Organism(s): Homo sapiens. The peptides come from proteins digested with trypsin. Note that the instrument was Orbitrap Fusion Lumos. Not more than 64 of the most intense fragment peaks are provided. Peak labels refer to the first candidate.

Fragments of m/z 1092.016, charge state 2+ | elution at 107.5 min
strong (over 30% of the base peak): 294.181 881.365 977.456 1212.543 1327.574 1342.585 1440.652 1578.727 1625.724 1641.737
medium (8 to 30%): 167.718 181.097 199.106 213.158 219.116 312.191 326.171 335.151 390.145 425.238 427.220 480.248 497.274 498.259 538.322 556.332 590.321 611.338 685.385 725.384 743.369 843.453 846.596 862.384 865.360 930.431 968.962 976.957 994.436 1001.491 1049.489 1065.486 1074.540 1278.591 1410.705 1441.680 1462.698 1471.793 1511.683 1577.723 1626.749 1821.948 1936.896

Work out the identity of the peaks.
335.151 y2, 865.360 y7, 1049.489 y9, 1212.543 y10, 1327.574 y11, 1440.652 y12, 1511.683 y13, 1625.724 y14, 1936.896 y17, 968.962 y17^2, 743.369 b7, 219.116 a2, 294.181 PTI-H2O internal, 312.191 PTI internal

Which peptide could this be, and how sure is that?
M(+15.99)VPTINAIN(+0.98)YALGNEMVC(+57.02)R
Confidence in the match: 0.95
Other candidates: none in contention

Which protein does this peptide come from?
RPE-retinal G protein-coupled receptor (RGR, P47804), residues 256 to 274.

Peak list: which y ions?
y2, y7, y9, y10, y11, y12, y13, y14 and y17.

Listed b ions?
b7.